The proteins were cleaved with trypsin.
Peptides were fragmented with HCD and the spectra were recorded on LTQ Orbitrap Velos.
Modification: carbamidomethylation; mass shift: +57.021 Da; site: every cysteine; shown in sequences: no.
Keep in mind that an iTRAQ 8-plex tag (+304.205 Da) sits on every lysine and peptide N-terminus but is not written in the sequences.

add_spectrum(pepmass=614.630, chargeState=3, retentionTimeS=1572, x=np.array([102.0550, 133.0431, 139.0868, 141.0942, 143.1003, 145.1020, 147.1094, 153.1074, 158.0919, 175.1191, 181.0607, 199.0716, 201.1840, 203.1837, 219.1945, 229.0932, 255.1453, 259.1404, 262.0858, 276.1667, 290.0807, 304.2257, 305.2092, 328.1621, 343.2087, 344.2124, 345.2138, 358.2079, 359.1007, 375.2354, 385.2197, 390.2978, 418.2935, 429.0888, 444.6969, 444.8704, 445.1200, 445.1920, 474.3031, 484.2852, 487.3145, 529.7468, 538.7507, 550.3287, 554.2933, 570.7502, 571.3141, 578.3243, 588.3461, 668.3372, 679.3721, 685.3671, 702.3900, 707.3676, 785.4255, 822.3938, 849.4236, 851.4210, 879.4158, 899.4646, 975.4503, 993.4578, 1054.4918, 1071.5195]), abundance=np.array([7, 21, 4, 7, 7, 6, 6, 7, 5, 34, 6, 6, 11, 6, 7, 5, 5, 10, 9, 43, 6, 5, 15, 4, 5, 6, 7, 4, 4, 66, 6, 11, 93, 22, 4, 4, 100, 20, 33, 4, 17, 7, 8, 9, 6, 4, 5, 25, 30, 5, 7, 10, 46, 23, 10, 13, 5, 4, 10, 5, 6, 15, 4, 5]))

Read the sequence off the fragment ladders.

The precursor ion at m/z 614.630 carries charge 3+, so its neutral mass is 1840.868 Da.

Here is the y series, read from the C-terminus and starting from water plus a proton (19.018):
y1 175.1191: +156.1013 = R
y2 276.1667: +101.0476 = T
y3 375.2354: +99.0687 = V
y4 474.3031: +99.0677 = V
y5 588.3461: +114.0430 = N
y6 702.3900: +114.0439 = N
y7 849.4236: +147.0336 = M(+15.99)
End of the y ladder to MH+: 992.45 = an unread stretch

We read the b series from the N-terminus, starting from a proton (1.007):
b1 418.2935: +417.2862 = L/I with the terminal +304.21
b2 578.3243: +160.0308 = C(+57.02)
b3 707.3676: +129.0433 = E
b4 822.3938: +115.0262 = possibly D
b5 879.4158: +57.0220 = G
b6 993.4578: +114.0420 = N

The steps fix LCE[115.0262]GNM[Oxidation]NNVVTR, where a mass stands for residues that they leave open. Mass does not tell L from I, so L stands for either.

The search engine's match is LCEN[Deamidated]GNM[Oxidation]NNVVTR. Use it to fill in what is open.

115.0262: N[Deamidated], 115.027 by calculation
The whole peptide comes to 1840.871 Da, against 1840.868 measured.

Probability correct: 0.99
Fragment annotation:
- 418.29: b1
- 375.24: y3
- 702.39: y6
- 276.17: y2
- 175.12: y1
- 474.30: y4
- 588.35: y5
- 578.32: b2
- 707.37: b3
- 133.04: C(cam) immonium
- 305.21: cleaved tag
- 993.46: b6
- 822.39: b4
- 390.30: a1
- 259.14: y2-NH3
- 879.42: b5
- 785.43: y7-CH4SO
- 685.37: y6-NH3
- 550.33: a2
- 262.09: int(NM[Oxidation])
- 102.06: E immonium
- 679.37: a3
- 975.45: b6-H2O
- 290.08: int(CE)
- 571.31: y5-NH3
- 158.09: y1-NH3
- 849.42: y7
- 229.09: int(NN)
- 899.46: y8-CH4SO
- 1071.52: y10-CH4SO
- 851.42: a5
- 328.16: int(NNV)
- 358.21: y3-NH3